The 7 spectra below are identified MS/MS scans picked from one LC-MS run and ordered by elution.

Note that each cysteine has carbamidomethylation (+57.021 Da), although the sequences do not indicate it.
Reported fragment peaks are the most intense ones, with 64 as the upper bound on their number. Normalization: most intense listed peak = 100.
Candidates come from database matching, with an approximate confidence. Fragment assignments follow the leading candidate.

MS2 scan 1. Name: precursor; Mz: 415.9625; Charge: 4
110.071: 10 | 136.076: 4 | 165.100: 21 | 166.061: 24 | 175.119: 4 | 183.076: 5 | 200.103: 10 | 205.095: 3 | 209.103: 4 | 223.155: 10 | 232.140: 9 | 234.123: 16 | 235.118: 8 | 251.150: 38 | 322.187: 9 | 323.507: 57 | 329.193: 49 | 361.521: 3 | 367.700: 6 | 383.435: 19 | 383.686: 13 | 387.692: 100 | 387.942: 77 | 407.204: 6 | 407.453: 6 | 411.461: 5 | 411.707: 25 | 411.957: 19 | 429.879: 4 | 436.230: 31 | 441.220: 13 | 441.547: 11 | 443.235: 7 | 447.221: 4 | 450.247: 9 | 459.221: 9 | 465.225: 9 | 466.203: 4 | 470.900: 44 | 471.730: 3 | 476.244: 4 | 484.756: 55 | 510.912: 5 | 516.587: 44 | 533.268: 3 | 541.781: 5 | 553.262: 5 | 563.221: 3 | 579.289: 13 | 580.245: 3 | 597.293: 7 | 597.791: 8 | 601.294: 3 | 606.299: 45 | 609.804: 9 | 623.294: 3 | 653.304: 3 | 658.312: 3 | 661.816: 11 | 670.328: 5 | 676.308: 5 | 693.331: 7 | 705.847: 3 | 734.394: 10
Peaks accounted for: 175.12 is y1 +R, 232.14 is y2 +G, 329.19 is y3 +P, 165.10 is y3++, 443.24 is y4 +N, 606.30 is y5 +Y, 734.39 is y6 +K, 367.70 is y6++, 436.23 is y7++ +H, 484.76 is y8++ +P, 323.51 is y8+++, 541.78 is y9++ +N, 361.52 is y9+++, 670.33 is y11++ +QE, 447.22 is y11+++, 705.85 is y12++ +A, 470.90 is y12+++, 516.59 is y13+++ +H, 387.69 is y13++++, 251.15 is b2 +IH, 322.19 is b3 +A, 450.25 is b4 +Q, 579.29 is b5 +E, 693.33 is b6 +N, 609.80 is b10++, 476.24 is y8-NH3++, 533.27 is y9-NH3++, 597.29 is y10-H2O++, 597.79 is y10-NH3++, 661.82 is y11-NH3++, 676.31 is b6-NH3, 601.29 is b10-NH3++, 658.31 is b11-NH3++, 223.16 is a2, 411.46 is p-H2O++++, 411.71 is p-NH3++++, 200.10 is internal-AQ, 209.10 is internal-HA, 235.12 is internal-PH, 466.20 is internal-HAQE, 110.07 is immonium H, 136.08 is immonium Y, 387.94 is y13++++ M+1, 411.96 is p-NH3++++ M+1
Candidates: {"IHAQENPHKYNPGR": "confident"}
Elemental formula: C72H109N25O21 | Mass error: -1.3 ppm | Bond coverage: 13 of 13

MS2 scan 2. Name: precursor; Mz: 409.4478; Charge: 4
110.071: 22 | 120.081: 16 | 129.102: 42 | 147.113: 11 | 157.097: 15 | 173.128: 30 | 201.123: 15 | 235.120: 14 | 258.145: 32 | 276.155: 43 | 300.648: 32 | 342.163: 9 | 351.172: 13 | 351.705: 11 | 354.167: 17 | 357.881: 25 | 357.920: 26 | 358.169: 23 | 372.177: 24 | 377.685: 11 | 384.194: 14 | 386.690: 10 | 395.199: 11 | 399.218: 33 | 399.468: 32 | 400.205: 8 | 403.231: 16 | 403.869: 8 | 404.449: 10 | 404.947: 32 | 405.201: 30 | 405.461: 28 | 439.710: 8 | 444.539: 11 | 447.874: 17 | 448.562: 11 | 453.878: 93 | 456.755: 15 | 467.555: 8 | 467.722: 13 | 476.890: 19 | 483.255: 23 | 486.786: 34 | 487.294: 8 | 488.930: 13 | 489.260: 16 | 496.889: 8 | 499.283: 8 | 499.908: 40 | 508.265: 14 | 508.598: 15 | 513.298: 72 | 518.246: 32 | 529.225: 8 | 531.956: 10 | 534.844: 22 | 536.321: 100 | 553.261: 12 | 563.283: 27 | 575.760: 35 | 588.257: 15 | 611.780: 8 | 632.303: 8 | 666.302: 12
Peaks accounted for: 147.11 is y1 +K, 276.16 is y2 +E, 467.72 is y8++, 518.25 is y9++ +T, 575.76 is y10++ +D, 632.30 is y11++ +L, 467.56 is y12+++ +H, 499.91 is y13+++ +P, 235.12 is b2 +HP, 372.18 is b3 +H, 300.65 is b5++ +LD, 351.17 is b6++ +T, 386.69 is b7++ +A, 453.88 is b12+++, 496.89 is b13+++ +E, 129.10 is y1-H2O, 258.15 is y2-H2O, 354.17 is b3-H2O, 342.16 is b6-H2O++, 377.69 is b7-H2O++, 404.95 is p-H2O++++, 110.07 is immonium H, 405.20 is p-H2O++++ M+1
Candidates: {"HPHLDTACGVRDEK": "confident"}
Elemental formula: C67H107N23O23S | Mass error: -0.6 ppm | Bond coverage: 9 of 13

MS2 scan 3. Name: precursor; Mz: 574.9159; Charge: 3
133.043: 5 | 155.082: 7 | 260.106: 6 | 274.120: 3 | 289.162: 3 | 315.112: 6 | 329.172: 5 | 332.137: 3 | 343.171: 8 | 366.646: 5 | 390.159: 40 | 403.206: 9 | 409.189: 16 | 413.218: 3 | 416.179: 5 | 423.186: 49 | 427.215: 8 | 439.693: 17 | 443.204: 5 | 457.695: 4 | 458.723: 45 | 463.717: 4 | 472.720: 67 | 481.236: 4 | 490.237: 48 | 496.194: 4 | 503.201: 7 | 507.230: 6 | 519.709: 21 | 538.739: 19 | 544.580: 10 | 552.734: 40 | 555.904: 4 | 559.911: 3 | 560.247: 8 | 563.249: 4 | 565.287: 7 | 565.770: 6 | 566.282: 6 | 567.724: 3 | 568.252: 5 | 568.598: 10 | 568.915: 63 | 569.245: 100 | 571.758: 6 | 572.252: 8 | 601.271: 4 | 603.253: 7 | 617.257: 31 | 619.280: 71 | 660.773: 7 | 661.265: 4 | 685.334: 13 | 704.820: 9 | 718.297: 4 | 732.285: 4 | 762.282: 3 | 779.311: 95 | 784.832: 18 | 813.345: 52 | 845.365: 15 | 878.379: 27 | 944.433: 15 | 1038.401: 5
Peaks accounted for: 289.16 is y2 +NR, 403.21 is y3 +N, 490.24 is y4 +S, 619.28 is y5 +E, 779.31 is y6 +C, 390.16 is y6++, 878.38 is y7 +V, 439.69 is y7++, 1038.40 is y8 +C, 519.71 is y8++, 704.82 is y11++ +KEL, 784.83 is y12++ +C, 813.35 is y13++ +G, 155.08 is b2 +PG, 315.11 is b3 +C, 443.20 is b4 +K, 572.25 is b5 +E, 685.33 is b6 +L, 343.17 is b6++, 845.37 is b7 +C, 423.19 is b7++, 944.43 is b8 +V, 472.72 is b8++, 552.73 is b9++ +C, 617.26 is b10++ +E, 660.77 is b11++ +S, 601.27 is y5-H2O, 762.28 is y6-NH3, 463.72 is b8-H2O++, 568.92 is p-H2O+++, 569.25 is p-NH3+++, 260.11 is internal-CV, 274.12 is internal-LC, 133.04 is immonium C(cam)
Candidates: {"PGCKELCVCESNNR": "confident"}
Elemental formula: C66H111N23O25S3 | Mass error: -1.4 ppm | Bond coverage: 12 of 13

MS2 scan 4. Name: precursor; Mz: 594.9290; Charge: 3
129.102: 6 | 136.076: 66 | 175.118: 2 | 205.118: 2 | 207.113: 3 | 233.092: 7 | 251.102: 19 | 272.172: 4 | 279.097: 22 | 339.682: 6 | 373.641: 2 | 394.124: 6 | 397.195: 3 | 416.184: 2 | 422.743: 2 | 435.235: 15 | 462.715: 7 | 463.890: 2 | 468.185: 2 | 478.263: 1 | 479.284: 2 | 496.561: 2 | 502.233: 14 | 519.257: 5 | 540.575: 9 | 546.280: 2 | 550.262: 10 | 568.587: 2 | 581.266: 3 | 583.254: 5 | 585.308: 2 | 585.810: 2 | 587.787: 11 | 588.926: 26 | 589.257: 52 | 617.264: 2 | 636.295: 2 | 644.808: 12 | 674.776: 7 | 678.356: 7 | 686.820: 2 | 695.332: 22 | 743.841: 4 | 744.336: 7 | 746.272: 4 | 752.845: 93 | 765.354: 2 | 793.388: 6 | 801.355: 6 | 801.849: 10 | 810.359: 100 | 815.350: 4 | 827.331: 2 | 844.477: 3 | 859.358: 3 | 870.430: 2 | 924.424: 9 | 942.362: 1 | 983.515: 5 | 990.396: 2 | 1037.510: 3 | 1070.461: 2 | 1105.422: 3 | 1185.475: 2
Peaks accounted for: 175.12 is y1 +R, 272.17 is y2 +P, 435.24 is y3 +Y, 550.26 is y4 +D, 678.36 is y5 +K, 339.68 is y5++, 793.39 is y6 +D, 397.20 is y6++, 924.42 is y7 +M, 462.72 is y7++, 1037.51 is y8 +I, 519.26 is y8++, 587.79 is y9++ +H, 644.81 is y10++ +N, 695.33 is y11++ +T, 463.89 is y11+++, 752.85 is y12++ +D, 502.23 is y12+++, 810.36 is y13++ +D, 540.58 is y13+++, 279.10 is b2 +YD, 394.12 is b3 +D, 746.27 is b6 +TNH, 373.64 is b6++, 859.36 is b7 +I, 990.40 is b8 +M, 1105.42 is b9 +D, 617.26 is b10++ +K, 674.78 is b11++ +D, 636.30 is y10-NH3++, 686.82 is y11-NH3++, 743.84 is y12-H2O++, 744.34 is y12-NH3++, 801.36 is y13-H2O++, 801.85 is y13-NH3++, 251.10 is a2, 588.93 is p-H2O+++, 589.26 is p-NH3+++, 468.19 is internal-DTNH, 136.08 is immonium Y
Candidates: {"YDDTNHIMDKDYPR": "confident"}
Elemental formula: C76H111N21O27S | Mass error: -1.5 ppm | Bond coverage: 13 of 13

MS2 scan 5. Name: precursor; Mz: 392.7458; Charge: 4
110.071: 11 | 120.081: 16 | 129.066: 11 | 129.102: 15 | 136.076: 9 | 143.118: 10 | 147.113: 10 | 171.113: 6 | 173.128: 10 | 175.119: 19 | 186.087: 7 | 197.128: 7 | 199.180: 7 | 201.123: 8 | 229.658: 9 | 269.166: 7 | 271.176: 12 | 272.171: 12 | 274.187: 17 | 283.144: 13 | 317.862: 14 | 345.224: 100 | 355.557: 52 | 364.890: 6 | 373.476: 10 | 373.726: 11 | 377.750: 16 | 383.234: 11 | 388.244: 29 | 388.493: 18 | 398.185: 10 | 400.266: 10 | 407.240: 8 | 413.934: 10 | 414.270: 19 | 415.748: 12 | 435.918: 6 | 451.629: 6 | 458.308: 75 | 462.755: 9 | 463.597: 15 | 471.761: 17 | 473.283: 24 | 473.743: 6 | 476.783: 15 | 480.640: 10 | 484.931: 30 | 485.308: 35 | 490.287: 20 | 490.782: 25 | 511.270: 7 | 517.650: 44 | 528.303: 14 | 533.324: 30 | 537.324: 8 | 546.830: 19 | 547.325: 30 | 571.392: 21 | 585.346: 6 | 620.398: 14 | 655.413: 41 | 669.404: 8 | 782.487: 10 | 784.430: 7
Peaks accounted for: 175.12 is y1 +R, 274.19 is y2 +V, 345.22 is y3 +A, 458.31 is y4 +I, 229.66 is y4++, 571.39 is y5 +I, 620.40 is y11++, 413.93 is y11+++, 451.63 is y12+++ +L, 480.64 is y13+++ +S, 784.43 is b7-NH3, 490.29 is b9-H2O++, 490.78 is b9-NH3++, 546.83 is b10-H2O++, 547.33 is b10-NH3++, 388.24 is p-H2O++++, 388.49 is p-NH3++++, 473.28 is internal-STRK
Candidates: {"QSLSTRKPVIIAVR": "confident"}
Elemental formula: C69H126N22O19 | Mass error: -1.8 ppm | Bond coverage: 8 of 13

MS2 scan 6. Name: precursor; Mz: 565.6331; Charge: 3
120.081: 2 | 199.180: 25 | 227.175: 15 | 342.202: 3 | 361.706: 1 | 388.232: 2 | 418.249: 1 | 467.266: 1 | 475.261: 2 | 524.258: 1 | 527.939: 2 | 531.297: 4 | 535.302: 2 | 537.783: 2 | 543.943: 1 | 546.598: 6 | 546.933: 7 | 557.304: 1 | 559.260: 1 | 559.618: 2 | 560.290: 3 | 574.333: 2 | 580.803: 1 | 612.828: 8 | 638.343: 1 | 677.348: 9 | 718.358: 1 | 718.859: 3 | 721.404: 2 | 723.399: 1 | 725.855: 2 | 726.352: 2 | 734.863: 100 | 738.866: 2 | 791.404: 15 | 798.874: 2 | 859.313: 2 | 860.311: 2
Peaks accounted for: 388.23 is y4, 535.30 is y5 +F, 467.27 is y8++ +ERL, 531.30 is y9++ +Q, 612.83 is y10++ +Y, 677.35 is y11++ +E, 734.86 is y12++ +D, 791.40 is y13++ +L, 527.94 is y13+++, 227.18 is b2 +LL, 342.20 is b3 +D, 524.26 is b8++, 580.80 is b9++ +L, 725.86 is y12-H2O++, 726.35 is y12-NH3++, 199.18 is a2, 120.08 is immonium F
Candidates: {"LLDEYQERLFVGGR": "confident"}
Elemental formula: C76H119N21O23 | Mass error: -0.8 ppm | Bond coverage: 9 of 13

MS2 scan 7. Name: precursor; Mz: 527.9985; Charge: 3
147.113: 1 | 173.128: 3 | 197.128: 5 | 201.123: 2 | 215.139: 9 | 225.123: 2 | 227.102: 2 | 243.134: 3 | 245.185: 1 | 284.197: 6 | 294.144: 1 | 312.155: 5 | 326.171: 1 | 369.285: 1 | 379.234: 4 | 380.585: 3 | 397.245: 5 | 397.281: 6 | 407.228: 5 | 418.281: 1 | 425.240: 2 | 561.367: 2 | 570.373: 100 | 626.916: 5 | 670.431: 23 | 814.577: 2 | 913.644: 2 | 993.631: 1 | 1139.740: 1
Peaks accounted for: 147.11 is y1 +K, 814.58 is y7, 913.64 is y8 +V, 1139.74 is y10 +PE, 570.37 is y10++, 626.92 is y11++ +L, 418.28 is y11+++, 670.43 is y12++ +S, 243.13 is b2 +EI, 561.37 is y10-H2O++, 225.12 is b2-H2O, 312.16 is b3-H2O, 425.24 is b4-H2O, 215.14 is a2, 173.13 is internal-IS-CO, 201.12 is internal-IS, 227.10 is internal-PE, 326.17 is internal-PEV
Candidates: {"EISLPEVSLLKILK": "probable"}
Elemental formula: C74H132N16O21 | Mass error: -1.0 ppm | Bond coverage: 6 of 13

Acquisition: The sample: run type: standard. Method used for fragmentation: HCD. Material: synthetic peptides.